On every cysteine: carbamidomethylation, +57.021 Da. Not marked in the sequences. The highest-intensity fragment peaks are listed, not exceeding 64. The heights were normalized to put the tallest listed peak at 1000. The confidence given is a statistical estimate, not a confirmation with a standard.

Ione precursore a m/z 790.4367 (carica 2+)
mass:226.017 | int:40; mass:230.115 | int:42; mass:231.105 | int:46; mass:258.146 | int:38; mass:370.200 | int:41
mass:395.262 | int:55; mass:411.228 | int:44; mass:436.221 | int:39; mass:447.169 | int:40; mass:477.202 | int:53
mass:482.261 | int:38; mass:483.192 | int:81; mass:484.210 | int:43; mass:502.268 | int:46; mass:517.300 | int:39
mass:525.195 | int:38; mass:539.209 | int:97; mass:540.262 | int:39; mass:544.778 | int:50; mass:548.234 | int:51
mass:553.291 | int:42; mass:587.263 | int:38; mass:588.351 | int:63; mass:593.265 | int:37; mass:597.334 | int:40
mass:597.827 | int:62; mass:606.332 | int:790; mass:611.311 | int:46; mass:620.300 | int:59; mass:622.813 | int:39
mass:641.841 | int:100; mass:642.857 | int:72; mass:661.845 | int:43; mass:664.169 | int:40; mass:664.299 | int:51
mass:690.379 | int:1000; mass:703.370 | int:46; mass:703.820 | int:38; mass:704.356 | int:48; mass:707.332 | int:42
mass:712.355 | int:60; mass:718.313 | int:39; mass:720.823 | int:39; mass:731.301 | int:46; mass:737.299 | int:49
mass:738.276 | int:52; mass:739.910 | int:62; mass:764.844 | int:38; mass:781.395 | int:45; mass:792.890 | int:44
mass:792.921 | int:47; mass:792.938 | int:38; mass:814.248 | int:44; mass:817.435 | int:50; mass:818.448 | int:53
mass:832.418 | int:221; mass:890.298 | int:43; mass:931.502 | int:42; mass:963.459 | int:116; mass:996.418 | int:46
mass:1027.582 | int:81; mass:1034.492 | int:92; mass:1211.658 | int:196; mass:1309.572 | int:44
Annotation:
* 517.300 = y5
* 817.435 = y9
* 1027.582 = y11
* 1211.658 = y13
* 606.332 = y13²⁺
* 641.841 = y14²⁺
* 690.379 = y15²⁺
* 739.910 = y16²⁺
* 553.291 = b6
* 597.334 = y13-H2O²⁺
* 597.827 = y13-NH3²⁺
* 258.146 = int(AVS)
* 482.261 = int(PSPLS)
Call: TVPAPSPLSAAAVSPSK
Reliability: very likely, 85%
Modified residues: none
Elemental formula: C70H118N18O23
Theoretical neutral mass: 1578.8617 Da
Precursor mass error: -1.8 ppm
Share of listed intensity explained: 48%
Cleavages seen: 7 of 16
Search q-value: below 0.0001
From protein: Reticulon-4 (RTN4, Q9NQC3)
Location: 116-132
Organism: Homo sapiens
Specificity: one end was not made by the enzyme

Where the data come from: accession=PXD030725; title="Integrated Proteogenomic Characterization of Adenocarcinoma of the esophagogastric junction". Sampled organism(s): Homo sapiens. Sample details: material: esophagogastric junction tissue. The proteins were cleaved with trypsin. Source instrument: autoflex.